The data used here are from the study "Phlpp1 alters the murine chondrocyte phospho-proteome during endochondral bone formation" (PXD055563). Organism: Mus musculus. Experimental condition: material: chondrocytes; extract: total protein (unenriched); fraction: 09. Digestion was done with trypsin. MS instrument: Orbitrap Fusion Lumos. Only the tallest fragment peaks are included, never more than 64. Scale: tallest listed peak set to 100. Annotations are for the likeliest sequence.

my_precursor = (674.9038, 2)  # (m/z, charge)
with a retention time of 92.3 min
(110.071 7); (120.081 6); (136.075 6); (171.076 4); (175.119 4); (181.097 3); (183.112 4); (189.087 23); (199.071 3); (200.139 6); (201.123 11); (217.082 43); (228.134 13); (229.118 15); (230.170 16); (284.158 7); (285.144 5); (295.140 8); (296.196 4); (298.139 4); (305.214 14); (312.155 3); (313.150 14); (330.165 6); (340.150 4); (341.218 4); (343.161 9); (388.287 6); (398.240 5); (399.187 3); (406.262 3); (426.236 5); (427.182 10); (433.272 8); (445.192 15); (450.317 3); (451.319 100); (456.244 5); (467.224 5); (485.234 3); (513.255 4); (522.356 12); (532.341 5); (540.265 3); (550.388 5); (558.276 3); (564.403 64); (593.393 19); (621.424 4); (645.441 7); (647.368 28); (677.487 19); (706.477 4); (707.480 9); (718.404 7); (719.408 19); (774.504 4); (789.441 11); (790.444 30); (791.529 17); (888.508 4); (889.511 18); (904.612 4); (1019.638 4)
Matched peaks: 451.319 y1, 564.403 y2, 217.082 b2, 189.087 a2, 677.487 y3, 791.529 y4, 229.118 int. ID, 445.192 b4, 305.214 intact tag, 228.134 int. LN, 201.123 int. ID-CO, 427.182 b4-H2O, 343.161 int. DLN, 200.139 int. LN-CO, 330.165 b3, 456.244 int. IDLN, 341.218 int. LNL, 904.612 y5, 774.504 y4-NH3, 1019.638 y6, 312.155 b3-H2O, 199.071 b2-H2O, 558.276 b5, 540.265 b5-H2O
Shortlist:
  SEIDLNLIK(tmtpro) | 0.99
PTMs: a TMTpro tag on K9
Share of listed intensity explained: 55%
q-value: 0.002
Protein: Annexin A8 (Anxa8, O35640)
Residues: 284-292
Species: Mus musculus
Measured neutral mass: 1347.793 Da
Residues the ladder does not order: S1-E2